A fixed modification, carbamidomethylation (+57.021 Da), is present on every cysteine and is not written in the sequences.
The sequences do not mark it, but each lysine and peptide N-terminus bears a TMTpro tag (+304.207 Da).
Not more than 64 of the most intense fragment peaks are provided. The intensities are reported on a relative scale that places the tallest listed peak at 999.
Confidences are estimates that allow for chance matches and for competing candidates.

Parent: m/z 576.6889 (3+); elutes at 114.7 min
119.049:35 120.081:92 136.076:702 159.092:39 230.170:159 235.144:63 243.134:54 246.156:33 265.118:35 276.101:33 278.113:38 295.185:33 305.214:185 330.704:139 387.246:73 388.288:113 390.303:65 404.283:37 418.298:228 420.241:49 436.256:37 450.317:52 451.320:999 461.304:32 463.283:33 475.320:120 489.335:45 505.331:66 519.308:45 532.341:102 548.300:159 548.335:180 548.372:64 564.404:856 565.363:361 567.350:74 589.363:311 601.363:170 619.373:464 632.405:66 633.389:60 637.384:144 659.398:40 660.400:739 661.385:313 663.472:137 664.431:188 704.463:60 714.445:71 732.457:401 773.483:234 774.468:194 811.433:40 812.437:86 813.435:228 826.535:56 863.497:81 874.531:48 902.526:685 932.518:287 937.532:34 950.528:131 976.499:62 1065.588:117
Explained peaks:
| m/z | ion |
|---|---|
| 451.320 | y1 |
| 564.404 | y2 |
| 660.400 | b4 |
| 136.076 | immonium Y |
| 902.526 | b6 |
| 589.363 | b3 |
| 773.483 | b5 |
| 418.298 | b1 |
| 305.214 | cleaved tag |
| 663.472 | y3 |
| 475.320 | b2 |
| 1065.588 | b7 |
| 632.405 | a4 |
| 390.303 | a1 |
| 826.535 | y4 |
| 243.134 | int(LE) |
| 874.531 | a6 |
Likeliest peptide: IGNALEYVLK (confidence 99%)
Elemental formula: C68[13C]14H136N14[15N]4O21; Theoretical neutral mass: 1727.0479 Da; Precursor error: -1.7 ppm; Intensity explained: 52%; Backbone bonds with an ion: 9 of 9; Organism: Mus musculus; Measured neutral mass: 1727.045 Da; Specificity: one end was not made by the enzyme; Stretches of unproven order: none

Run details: In terms of species, the sample is from Mus musculus. Sample conditions: material: chondrocytes; extract: total protein (unenriched); fraction: 05. Enzyme used for proteolysis: trypsin. The instrument in this experiment was Orbitrap Fusion Lumos.